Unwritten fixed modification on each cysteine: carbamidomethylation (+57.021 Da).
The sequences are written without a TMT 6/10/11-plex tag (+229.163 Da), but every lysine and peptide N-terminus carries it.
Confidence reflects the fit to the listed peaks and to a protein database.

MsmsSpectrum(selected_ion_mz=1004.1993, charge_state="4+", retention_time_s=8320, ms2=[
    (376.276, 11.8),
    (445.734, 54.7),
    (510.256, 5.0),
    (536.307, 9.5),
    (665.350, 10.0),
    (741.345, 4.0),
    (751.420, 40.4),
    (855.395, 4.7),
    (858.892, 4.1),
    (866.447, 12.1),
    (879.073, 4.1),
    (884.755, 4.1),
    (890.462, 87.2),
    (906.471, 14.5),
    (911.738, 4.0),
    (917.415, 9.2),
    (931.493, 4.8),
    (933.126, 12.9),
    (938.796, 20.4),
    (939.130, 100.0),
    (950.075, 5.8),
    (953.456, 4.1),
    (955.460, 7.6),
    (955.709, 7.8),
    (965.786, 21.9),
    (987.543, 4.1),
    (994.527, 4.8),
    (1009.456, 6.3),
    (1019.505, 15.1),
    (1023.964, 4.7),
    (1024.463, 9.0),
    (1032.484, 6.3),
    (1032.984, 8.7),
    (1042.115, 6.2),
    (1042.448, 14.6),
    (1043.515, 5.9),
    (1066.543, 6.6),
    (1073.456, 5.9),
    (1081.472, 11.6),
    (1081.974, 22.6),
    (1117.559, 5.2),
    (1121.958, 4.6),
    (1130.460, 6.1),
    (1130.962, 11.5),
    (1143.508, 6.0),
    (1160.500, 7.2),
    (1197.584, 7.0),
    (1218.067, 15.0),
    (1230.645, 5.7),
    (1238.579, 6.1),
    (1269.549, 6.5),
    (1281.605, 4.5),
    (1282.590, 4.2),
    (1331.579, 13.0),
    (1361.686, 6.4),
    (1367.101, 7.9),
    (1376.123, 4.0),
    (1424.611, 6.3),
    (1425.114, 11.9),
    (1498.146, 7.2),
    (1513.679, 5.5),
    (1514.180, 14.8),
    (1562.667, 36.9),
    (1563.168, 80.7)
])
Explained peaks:
* 376.276 = y1 +K
* 536.307 = y2 +C
* 665.350 = y3 +E
* 890.462 = y5 +PQ
* 445.734 = y5^2
* 1019.505 = y6 +E
* 510.256 = y6^2
* 1281.605 = y8 +DF
* 741.345 = y10^2 +EA
* 1143.508 = y14^2
* 931.493 = b6
* 1117.559 = b8 +GE
* 1230.645 = b9 +I
* 1361.686 = b10 +M
* 1043.515 = b14^2
* 1331.579 = b18^2
* 1367.101 = b19^2 +A
* 1424.611 = b20^2 +D
* 1498.146 = b21^2 +F
* 1562.667 = b22^2 +E
* 994.527 = b14-H3PO4^2
* 1218.067 = b17-H3PO4^2
* 1282.590 = b18-H3PO4^2
* 1513.679 = b22-H3PO4^2
* 1425.114 = b20^2 isotope
* 1514.180 = b22-H3PO4^2 isotope
* 1563.168 = b22^2 isotope
Peptide matches:
#1 ETTEIQGEIMGET(+79.97)KS(+79.97)S(+79.97)IEADFEPQECK	95%
PTMs: phosphorylation on T13, phosphorylation on S15 and phosphorylation on S16
Mass error: +1.5 ppm
Bonds covered: 15 of 26
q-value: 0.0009
Protein: Coronin (PF3D7_1251200, Q8I4S2)
Residues: 439-465
Species: Plasmodium falciparum
Measured neutral mass: 4012.768 Da
Order not shown by the fragments: E1-Q6, G7-E8, G11-T13, S15-I17, P23-Q24

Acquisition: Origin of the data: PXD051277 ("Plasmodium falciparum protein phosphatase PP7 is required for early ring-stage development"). The origin of the sample is Plasmodium falciparum 3D7. The study examines the role of the calcium-dependent phosphatase PP7 in asexual blood-stage Plasmodium falciparum using a rapamycin-inducible DiCre gene disruption line. Schizonts from vehicle (DMSO) and rapamycin-treated PP7-HA:loxP parasites (five replicates each) were pooled into one TMT10plex set for phosphoproteomics, so each run mixes both conditions. Conditions of this sample: strain: 3D7 DiCre PP7-HA:loxP; material: schizonts (saponin-lysed parasite pellet); medium: RPMI 1640 with Albumax II in human erythrocytes; extract: SMOAC phosphopeptide enrichment, basic reversed-phase fractionation; tmt channels: vehicle (DMSO) vs rapamycin-induced PP7 disruption, 5 each; fraction: fraction 4. Protease used: trypsin. Measured on Orbitrap Eclipse (CID).